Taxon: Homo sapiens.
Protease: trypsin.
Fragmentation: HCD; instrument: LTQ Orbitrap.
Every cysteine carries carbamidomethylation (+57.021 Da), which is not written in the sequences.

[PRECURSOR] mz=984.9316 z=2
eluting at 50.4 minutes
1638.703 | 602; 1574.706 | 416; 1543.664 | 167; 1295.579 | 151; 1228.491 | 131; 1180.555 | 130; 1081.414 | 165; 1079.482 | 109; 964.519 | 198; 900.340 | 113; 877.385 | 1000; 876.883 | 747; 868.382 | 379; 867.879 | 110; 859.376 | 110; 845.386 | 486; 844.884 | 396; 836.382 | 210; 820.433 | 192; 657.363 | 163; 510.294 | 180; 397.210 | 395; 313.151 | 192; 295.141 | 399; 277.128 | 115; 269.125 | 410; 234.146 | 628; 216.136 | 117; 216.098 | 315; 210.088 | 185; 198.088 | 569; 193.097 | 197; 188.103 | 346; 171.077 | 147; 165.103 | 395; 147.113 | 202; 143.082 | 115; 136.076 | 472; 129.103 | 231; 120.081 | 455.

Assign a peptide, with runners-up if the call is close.
NTPP(ox)TM(ox)DTDGSYFLYSK
Estimated probability: 0.90
Other candidates: none

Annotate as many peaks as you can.
147.113 y1
234.146 y2
397.210 y3
510.294 y4
657.363 y5
820.433 y6
1180.555 y10
1295.579 y11
1543.664 y13
877.385 y15 2+
216.098 b2
313.151 b3
129.103 y1-H2O
216.136 y2-H2O
1638.703 y14-H2O
845.386 y15-CH4SO 2+
868.382 y15-H2O 2+
198.088 b2-H2O
295.141 b3-H2O
188.103 a2
120.081 immonium F
136.076 immonium Y